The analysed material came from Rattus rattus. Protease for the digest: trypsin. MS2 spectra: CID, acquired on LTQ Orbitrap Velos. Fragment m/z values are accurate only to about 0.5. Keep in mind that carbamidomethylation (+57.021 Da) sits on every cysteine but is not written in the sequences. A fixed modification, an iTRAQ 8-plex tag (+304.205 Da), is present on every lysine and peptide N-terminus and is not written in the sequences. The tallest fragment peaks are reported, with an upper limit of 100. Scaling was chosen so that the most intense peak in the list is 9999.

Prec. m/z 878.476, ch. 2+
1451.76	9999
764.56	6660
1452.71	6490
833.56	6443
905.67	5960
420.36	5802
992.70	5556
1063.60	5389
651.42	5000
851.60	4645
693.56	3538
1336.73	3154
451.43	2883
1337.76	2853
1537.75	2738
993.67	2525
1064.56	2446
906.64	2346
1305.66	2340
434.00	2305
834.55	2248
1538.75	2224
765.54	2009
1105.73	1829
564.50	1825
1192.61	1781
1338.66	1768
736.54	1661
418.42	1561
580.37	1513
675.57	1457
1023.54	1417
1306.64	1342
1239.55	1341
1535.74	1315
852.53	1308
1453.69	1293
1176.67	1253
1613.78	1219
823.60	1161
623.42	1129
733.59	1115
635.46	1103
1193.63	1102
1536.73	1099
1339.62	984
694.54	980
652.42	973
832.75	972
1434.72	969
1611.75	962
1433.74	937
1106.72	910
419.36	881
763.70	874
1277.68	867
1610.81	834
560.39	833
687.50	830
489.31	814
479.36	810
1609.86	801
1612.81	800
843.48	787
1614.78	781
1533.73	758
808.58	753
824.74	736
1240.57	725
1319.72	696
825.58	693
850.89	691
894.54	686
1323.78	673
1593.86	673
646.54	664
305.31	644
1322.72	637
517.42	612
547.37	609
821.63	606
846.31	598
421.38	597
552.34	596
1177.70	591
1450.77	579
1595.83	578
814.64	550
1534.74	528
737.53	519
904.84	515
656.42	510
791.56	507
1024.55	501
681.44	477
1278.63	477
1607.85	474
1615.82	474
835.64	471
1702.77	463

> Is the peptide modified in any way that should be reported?
Nope.

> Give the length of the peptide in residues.
10 residues in total.

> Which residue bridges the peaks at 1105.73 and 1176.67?
The match is alanine (A): gap 70.94, residue mass 71.04.

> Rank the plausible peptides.
  DCALSPDELK: 99%

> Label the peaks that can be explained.
b1 = 420.36, b1 13C = 421.38, y1 = 451.43, a2 = 552.34, y2 = 564.50, b2 = 580.37, a3 = 623.42, b3 = 651.42, b3 13C = 652.42, y3-18 = 675.57, y3 = 693.56, y3 13C = 694.54, a4 = 736.54, b4 = 764.56, b4 13C = 765.54, y4-17 = 791.56, y4 = 808.58, b5-18 = 833.56, b5-18 13C = 834.55, b5 = 851.60, b5 13C = 852.53, y5 = 905.67, y5 13C = 906.64, y6 = 992.70, y6 13C = 993.67, b7 = 1063.60, b7 13C = 1064.56, y7 = 1105.73, y7 13C = 1106.72, y8 = 1176.67, y8 13C = 1177.70, b8 = 1192.61, b8 13C = 1193.63, b9 = 1305.66, b9 13C = 1306.64, y9-17 = 1319.72, y9 = 1336.73, y9 13C = 1337.76

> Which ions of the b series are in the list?
b1, b2, b3, b4, b5, b7, b8 and b9.

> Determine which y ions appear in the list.
y1, y2, y3, y4, y5, y6, y7, y8 and y9.

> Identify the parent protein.
Mitochondrial Rho GTPase (Rhot1, A1L1L6, Rattus norvegicus), residues 334 to 343.

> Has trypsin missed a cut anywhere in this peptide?
The peptide contains none.